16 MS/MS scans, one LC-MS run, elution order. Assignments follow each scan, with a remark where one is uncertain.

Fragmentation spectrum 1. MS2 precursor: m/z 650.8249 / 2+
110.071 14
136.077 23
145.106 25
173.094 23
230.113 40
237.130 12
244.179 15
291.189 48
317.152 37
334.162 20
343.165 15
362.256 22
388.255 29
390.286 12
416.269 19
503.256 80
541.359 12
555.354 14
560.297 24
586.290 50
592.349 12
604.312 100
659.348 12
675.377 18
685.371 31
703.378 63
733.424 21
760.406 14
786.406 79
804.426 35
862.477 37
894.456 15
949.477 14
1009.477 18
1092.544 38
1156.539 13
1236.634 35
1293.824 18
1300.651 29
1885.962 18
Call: (itraq4)-M(ox)DEGGYLVTR
Chance of being right: 50%
Close rivals: another sequence or form (prob. 50%)
Peaks accounted for: Y immonium (136.08), y8 (894.46), y9 (1009.48)

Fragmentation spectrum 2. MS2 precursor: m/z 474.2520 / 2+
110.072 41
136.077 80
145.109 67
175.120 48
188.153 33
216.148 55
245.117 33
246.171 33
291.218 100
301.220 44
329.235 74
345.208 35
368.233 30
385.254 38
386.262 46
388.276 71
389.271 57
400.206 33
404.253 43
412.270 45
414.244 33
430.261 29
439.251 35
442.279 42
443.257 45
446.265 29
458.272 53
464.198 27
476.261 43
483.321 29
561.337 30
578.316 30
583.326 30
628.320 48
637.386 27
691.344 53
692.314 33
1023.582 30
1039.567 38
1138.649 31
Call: none found

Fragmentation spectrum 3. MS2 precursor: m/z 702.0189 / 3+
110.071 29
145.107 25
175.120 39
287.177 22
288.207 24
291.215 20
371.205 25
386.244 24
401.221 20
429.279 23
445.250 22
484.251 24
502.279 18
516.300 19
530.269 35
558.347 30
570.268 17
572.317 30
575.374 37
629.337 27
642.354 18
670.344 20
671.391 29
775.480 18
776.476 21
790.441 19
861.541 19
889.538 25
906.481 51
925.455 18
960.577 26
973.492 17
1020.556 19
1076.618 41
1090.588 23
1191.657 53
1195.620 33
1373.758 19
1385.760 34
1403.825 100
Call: unassigned

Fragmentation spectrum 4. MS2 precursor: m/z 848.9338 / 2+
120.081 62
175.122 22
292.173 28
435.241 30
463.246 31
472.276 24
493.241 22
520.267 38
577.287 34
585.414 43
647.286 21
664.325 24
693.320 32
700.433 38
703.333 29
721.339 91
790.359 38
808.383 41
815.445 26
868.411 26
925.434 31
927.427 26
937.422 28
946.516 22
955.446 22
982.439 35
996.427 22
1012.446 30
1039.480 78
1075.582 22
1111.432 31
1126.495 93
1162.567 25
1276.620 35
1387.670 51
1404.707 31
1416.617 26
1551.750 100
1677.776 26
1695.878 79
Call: no confident match

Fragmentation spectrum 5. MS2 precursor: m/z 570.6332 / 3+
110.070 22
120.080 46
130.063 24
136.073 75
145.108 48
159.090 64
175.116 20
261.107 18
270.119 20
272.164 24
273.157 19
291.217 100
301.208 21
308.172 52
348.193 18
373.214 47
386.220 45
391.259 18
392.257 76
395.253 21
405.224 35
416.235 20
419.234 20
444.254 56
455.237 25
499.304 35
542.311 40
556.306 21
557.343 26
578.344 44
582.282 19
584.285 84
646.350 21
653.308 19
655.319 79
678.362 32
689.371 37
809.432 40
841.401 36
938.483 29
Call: (itraq4)-YFEAWYQWTK(itraq4)
Chance of being right: 95%
Precursor mass error: +16.6 ppm
Explained intensity: 51%
Peaks accounted for: F immonium (120.08), Y immonium (136.07), whole tag (145.11), W immonium (159.09), y1 (291.22), b1 (308.17), y2 (392.26), b2 (455.24), y3 (578.34), b3 (584.29), b4 (655.32), y4-NH3 (689.37), b5 (841.40)

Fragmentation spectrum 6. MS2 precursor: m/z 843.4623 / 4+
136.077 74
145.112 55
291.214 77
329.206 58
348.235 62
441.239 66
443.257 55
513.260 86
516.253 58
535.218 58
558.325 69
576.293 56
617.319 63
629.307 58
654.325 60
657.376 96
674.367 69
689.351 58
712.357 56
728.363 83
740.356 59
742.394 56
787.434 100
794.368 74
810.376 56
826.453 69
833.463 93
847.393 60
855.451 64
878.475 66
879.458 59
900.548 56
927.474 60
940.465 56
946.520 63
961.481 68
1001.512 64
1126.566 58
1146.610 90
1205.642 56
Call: no peptide assigned

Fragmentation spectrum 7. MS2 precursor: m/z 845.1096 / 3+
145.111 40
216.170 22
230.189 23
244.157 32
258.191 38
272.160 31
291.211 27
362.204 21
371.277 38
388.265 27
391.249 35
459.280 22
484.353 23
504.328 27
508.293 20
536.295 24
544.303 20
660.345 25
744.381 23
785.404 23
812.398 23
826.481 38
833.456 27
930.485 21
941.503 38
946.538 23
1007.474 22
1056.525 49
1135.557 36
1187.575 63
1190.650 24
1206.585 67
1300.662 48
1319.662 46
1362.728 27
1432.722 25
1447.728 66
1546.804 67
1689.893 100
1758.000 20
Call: none found
A peptide near this m/z would explain some peaks: (itraq4)-VFIMDDAEQLLPR (2+, m/z 845.95): b2 (391.25), b3 (504.33), y7 (826.48), y8 (941.50), y10 (1187.58), y11 (1300.66), y12 (1447.73)

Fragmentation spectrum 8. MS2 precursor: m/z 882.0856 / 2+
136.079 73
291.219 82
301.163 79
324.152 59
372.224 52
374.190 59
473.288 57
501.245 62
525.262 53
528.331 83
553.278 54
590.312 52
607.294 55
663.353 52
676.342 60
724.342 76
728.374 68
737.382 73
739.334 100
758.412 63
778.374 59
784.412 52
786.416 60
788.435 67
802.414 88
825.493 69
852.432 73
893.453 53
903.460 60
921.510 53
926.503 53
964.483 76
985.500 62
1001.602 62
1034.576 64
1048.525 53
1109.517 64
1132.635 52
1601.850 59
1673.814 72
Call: unknown

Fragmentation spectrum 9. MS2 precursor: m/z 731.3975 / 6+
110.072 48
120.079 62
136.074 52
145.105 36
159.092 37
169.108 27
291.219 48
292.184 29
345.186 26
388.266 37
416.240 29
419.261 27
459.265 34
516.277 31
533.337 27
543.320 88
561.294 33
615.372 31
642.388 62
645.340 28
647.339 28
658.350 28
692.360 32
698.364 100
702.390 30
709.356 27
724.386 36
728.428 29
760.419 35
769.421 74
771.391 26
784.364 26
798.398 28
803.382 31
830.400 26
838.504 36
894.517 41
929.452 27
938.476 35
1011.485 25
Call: no reliable match

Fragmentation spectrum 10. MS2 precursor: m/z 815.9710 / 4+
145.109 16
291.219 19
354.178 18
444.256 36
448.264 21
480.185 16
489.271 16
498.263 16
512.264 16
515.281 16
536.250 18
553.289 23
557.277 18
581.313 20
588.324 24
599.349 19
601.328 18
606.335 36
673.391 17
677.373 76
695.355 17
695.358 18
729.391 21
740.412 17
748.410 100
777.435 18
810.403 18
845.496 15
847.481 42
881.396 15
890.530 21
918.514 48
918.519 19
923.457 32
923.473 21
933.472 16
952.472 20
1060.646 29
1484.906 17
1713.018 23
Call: no reliable match

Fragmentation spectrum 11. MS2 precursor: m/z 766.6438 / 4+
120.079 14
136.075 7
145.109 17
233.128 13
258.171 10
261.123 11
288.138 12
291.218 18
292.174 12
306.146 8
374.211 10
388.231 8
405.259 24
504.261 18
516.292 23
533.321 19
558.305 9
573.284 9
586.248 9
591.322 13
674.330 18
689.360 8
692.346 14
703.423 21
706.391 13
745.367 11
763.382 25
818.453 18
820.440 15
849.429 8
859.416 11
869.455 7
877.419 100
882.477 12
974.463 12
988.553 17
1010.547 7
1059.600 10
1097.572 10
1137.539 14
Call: none found

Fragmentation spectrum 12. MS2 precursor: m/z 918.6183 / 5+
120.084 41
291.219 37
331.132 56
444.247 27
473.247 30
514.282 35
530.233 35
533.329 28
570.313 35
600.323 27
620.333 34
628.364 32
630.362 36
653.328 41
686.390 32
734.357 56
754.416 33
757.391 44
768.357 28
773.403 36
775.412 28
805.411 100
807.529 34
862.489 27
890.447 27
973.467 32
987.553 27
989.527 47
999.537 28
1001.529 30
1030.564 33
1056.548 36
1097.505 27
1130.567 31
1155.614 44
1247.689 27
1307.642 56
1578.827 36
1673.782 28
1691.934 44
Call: unassigned

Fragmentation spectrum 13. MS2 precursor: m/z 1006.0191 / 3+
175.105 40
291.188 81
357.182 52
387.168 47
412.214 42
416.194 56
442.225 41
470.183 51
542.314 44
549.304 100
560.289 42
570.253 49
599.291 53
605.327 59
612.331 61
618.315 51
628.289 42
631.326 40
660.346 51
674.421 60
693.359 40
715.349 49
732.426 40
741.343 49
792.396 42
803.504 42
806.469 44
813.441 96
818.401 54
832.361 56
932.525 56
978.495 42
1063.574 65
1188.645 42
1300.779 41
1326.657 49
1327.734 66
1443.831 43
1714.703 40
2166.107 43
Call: none found

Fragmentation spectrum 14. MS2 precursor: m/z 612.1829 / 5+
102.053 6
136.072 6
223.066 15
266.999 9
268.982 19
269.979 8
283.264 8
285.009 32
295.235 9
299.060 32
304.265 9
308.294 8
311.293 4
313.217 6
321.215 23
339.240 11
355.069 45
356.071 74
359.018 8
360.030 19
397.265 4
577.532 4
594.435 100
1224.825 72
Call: unassigned

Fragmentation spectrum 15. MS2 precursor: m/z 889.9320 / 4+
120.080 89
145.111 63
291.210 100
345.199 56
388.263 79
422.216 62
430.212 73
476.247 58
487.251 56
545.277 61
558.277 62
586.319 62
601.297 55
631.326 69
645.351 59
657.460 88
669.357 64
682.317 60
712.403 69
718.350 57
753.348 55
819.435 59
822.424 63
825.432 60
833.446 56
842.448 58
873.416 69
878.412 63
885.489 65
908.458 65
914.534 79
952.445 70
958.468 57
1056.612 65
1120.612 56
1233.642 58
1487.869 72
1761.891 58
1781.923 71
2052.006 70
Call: none found

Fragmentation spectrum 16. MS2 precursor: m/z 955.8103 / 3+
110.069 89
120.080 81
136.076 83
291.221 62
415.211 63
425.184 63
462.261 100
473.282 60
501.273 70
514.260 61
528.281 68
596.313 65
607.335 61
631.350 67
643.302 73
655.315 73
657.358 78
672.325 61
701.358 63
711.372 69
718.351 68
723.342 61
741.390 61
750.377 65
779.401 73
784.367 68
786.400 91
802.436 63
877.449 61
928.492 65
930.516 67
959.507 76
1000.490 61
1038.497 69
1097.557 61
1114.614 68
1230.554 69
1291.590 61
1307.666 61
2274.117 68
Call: unknown

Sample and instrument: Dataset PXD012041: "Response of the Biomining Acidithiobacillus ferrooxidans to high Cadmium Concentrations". organism=Acidithiobacillus ferrooxidans ATCC 53993. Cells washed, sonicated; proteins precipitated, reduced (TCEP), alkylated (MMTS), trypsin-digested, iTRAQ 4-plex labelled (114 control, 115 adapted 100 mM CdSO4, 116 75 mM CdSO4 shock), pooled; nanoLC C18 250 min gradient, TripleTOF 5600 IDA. Recorded for this sample: strain: ATCC 53993; material: cells; itraq mix: control (114), adapted to 100 mM CdSO4 (115), 60 min shock in 75 mM CdSO4 (116). The enzyme used for digestion was trypsin. Spectrometer: TripleTOF 5600.